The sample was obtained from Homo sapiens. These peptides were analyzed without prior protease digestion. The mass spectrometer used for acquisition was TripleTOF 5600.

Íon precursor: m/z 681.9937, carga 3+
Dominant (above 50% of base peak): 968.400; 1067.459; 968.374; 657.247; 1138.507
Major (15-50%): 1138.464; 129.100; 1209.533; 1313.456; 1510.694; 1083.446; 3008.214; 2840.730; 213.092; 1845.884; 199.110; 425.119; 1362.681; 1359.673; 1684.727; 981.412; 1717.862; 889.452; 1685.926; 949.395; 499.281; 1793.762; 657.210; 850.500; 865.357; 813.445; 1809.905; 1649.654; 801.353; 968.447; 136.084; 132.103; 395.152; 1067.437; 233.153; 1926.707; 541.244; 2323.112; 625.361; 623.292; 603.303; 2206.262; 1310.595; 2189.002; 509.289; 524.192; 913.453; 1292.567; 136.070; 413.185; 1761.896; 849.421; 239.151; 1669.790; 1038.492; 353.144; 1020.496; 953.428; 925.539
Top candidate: DPVPEEGEDVAATISATETL
Posterior probability: 0.90
Modified residues: none
Precursor error: +3.0 ppm
Matched intensity: 25%
Backbone bonds with an ion: 9 of 19
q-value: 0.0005
Protein match: Tumor protein D52 (TPD52, P55327)
Protein positions: 52-71
Taxon: Homo sapiens
Order taken from the database: D1-P2, V3-D9, I14-S15, A16-E18
Annotated peaks: 132.103 -> y1+; 213.092 -> b2+; 233.153 -> y2+; 603.303 -> y6-H2O+; 968.374 -> b9+; 1067.459 -> b10+; 1138.507 -> b11+; 1209.533 -> b12+; 1292.567 -> b13-H2O+; 1310.595 -> b13+; 1359.673 -> y14-H2O+; 1510.694 -> b15+